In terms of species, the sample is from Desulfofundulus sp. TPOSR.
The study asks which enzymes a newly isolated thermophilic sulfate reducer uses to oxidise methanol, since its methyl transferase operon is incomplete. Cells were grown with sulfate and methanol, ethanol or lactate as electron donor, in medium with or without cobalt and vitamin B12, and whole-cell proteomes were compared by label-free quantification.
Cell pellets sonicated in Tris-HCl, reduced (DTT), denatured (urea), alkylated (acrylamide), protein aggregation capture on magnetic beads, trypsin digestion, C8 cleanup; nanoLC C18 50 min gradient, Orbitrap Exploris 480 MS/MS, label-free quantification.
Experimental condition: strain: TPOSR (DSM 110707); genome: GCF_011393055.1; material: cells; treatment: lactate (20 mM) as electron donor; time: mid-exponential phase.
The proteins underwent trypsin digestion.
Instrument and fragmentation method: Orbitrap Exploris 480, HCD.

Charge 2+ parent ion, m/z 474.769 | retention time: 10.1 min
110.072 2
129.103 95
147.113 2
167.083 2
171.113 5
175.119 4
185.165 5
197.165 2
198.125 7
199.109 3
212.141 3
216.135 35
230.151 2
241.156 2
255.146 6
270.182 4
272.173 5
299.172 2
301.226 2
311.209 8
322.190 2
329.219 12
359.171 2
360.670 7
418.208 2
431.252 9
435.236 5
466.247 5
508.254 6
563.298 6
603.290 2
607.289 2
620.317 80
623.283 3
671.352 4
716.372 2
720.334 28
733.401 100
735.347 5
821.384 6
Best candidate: SKIGQYPR (0.99)
Modified residues: none | Matched intensity: 61% | Cleavages seen: 7 of 7 | Precursor neutral mass: 947.523 Da | Order not fixed by the main ion series: none
Identified fragments: 171.113 (int IG) | 175.119 (y(1)) | 198.125 (b(2)-H2O) | 199.109 (b(2)-NH3) | 216.135 (b(2)) | 255.146 (y(2)-NH3) | 272.173 (y(2)) | 299.172 (int IGQ) | 301.226 (a(3)) | 311.209 (b(3)-H2O) | 329.219 (b(3)) | 418.208 (y(3)-NH3) | 431.252 (y(7)(2+)) | 435.236 (y(3)) | 563.298 (y(4)) | 603.290 (y(5)-NH3) | 620.317 (y(5)) | 716.372 (y(6)-NH3) | 733.401 (y(6))
Probably mixed in: KTPDGEFR, 2+, precursor 475.24. Ions: 230.151 (b(2)) | 322.190 (y(2)) | 508.254 (y(4)) | 623.283 (y(5)) | 720.334 (y(6)) | 821.384 (y(7))